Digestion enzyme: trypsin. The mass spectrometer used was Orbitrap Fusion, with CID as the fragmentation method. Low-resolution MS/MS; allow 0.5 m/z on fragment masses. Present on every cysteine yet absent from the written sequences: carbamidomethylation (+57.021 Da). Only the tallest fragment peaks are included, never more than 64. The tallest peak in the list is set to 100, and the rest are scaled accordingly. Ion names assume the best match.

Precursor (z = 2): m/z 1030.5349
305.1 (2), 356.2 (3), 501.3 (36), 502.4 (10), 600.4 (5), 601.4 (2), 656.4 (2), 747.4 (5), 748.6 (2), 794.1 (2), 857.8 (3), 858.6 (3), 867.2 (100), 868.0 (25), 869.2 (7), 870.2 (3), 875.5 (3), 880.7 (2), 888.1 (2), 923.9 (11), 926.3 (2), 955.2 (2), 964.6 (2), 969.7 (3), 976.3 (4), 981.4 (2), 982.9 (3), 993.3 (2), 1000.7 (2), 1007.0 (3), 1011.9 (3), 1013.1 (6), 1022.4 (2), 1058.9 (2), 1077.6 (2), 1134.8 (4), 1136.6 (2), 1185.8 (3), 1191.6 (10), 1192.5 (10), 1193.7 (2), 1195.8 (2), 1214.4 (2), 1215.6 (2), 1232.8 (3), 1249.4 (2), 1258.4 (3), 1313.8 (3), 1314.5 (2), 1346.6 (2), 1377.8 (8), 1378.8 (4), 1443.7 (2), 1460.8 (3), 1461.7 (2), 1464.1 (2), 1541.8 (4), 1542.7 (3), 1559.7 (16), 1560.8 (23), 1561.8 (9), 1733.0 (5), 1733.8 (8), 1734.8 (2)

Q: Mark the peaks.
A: y3 (305.1), y5 (501.3), y5 isotope (502.4), y6 (600.4), y6 isotope (601.4), y7 (747.4), y7 isotope (748.6), y16 2+ (867.2), y8 (875.5), y17 2+ (923.9), y11 (1134.8), b11 (1185.8), y12 (1191.6), y12 isotope (1192.5), b12 (1313.8), y13 (1377.8), y13 isotope (1378.8), b13 (1460.8), b13 isotope (1461.7), b14-H2O (1541.8), b14 (1559.7), y16 (1733.0)

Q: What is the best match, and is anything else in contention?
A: DVIPEEWGGTTQFVPVSAK
Match probability: 0.99
Alternatives: n/a